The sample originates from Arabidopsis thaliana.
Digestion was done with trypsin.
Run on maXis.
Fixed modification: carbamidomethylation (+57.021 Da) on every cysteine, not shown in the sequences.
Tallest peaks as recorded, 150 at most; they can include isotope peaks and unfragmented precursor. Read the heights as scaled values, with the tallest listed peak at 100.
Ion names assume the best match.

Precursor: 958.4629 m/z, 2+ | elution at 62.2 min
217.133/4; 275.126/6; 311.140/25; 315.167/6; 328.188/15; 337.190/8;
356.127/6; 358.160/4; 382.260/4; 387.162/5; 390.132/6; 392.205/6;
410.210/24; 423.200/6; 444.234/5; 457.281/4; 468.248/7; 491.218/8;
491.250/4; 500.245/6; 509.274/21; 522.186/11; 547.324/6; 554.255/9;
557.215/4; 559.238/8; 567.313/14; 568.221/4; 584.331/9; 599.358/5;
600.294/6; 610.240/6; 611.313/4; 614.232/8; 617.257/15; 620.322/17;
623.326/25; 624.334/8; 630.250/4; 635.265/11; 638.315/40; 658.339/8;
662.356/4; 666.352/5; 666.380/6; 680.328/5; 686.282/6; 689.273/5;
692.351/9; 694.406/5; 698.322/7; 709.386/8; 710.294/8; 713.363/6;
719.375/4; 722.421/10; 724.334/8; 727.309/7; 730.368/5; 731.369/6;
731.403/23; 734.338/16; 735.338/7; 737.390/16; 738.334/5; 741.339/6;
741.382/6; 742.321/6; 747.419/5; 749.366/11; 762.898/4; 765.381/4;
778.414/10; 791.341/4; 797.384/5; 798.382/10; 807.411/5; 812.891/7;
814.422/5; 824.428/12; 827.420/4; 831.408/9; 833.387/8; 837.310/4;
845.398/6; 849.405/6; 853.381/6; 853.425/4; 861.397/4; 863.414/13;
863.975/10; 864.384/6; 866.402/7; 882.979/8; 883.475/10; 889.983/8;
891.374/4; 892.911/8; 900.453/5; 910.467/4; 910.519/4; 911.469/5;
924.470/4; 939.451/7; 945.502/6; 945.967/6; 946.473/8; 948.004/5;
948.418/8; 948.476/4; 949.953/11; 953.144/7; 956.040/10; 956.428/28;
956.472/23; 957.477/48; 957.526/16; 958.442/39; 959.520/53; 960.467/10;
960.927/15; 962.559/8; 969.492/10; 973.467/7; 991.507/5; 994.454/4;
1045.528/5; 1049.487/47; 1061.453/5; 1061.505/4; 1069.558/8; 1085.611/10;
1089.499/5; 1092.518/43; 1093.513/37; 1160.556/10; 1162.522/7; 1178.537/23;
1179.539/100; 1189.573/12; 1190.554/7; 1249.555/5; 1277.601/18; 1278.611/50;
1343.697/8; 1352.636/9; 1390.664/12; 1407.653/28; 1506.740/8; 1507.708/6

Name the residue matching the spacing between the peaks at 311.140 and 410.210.
The residue matching the gap of 99.070 is valine (V), residue mass 99.068.

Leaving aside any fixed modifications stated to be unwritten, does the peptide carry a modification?
No, nothing to report.

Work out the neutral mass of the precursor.
Result 1914.911 Da; calc: (m/z − 1.00728) × 2.

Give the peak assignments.
623.33: y5+ | 866.40: y7+ | 1092.52: y9+ | 1179.54: y10+ | 1278.61: y11+ | 1407.65: y12+ | 1506.74: y13+ | 311.14: b2+ | 410.21: b3+ | 509.27: b4+ | 638.32: b5+ | 737.39: b6+ | 824.43: b7+ | 1390.66: b12+ | 849.41: y7-NH3+ | 1162.52: y10-NH3+ | 719.38: b6-H2O+ | 1160.56: b10-H2O+ | 949.95: parent-NH3++ | 328.19: int(VVE) | 491.25: int(YVVE) | 624.33: y5+ 13C | 1093.51: y9+ 13C

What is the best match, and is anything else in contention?
FYVVEVSPEQDPFFGR
Assignment confidence: confident
Lower-ranked matches: nothing close

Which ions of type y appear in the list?
y5, y7, y9, y10, y11, y12 and y13.